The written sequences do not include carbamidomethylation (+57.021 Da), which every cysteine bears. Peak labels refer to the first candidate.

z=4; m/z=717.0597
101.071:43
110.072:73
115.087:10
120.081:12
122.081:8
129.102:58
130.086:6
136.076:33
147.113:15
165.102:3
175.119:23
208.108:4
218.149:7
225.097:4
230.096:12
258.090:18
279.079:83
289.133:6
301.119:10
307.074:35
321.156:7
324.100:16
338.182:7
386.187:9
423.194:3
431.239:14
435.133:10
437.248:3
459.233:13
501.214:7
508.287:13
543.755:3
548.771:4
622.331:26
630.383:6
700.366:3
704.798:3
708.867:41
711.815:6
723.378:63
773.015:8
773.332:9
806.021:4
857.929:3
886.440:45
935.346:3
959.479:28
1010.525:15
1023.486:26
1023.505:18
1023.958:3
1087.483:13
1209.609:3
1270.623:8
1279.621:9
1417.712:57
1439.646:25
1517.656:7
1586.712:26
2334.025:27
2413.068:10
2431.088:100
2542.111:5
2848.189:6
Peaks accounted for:
175.119  y1
338.182  y2
437.248  y3
508.287  y4
622.331  y5
723.378  y6
886.440  y7
1023.505  y8
1279.621  y11
1439.646  y12
1586.712  y13
2334.025  y19
2431.088  y20
2542.111  y21
324.100  b2
435.133  b3
935.346  b7
321.156  y2-NH3
711.815  y12-NH3++
2413.068  y20-H2O
230.096  int(PC-CO)
258.090  int(PC)
289.133  int(CK)
386.187  int(PCK)
501.214  int(PCKD)
101.071  Imm-Q
110.072  Imm-H
120.081  Imm-F
136.076  Imm-Y
Assignment: CYQ(-17.03)PCKDSEKFCAGQHYTNAVYR [0.75]
Observed mass: 2864.210 Da

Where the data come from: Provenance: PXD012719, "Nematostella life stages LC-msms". Species of origin: Nematostella vectensis. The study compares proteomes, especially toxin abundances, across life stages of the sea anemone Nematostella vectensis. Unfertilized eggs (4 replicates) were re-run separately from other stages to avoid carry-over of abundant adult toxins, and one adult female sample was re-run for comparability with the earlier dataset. The digest was prepared with trypsin. The instrument in this experiment was Q Exactive. Fragments with a clear isotope pattern were recalculated as singly charged ions.